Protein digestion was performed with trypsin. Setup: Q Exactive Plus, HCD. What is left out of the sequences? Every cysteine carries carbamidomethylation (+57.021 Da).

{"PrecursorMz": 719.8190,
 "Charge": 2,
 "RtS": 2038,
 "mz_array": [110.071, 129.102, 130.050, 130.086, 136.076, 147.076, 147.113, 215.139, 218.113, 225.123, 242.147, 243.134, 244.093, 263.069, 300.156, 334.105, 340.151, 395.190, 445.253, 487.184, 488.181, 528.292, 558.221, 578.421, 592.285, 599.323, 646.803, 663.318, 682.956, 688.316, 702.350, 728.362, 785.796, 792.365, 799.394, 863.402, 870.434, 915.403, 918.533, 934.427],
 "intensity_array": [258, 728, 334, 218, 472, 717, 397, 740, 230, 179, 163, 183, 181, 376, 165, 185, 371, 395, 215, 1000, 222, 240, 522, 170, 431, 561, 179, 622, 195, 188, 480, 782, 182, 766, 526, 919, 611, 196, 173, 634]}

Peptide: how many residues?
Residues: 13.

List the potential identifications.
ELDM[+15.9949]AAEAM[+15.9949]RAAQ, 0.99

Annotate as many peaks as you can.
{"b4-H2O": 487.184, "y8": 863.402, "y7": 792.365, "a2": 215.139, "y1": 147.076, "y6": 663.318, "y6-CH4SO": 599.323, "b5-H2O": 558.221, "y5": 592.285, "internal DM[+15.9949]": 263.069, "b3-H2O": 340.151, "y1-NH3": 130.050, "y2": 218.113, "y4": 445.253, "internal DM[+15.9949]A": 334.105, "b2": 243.134, "b2-H2O": 225.123}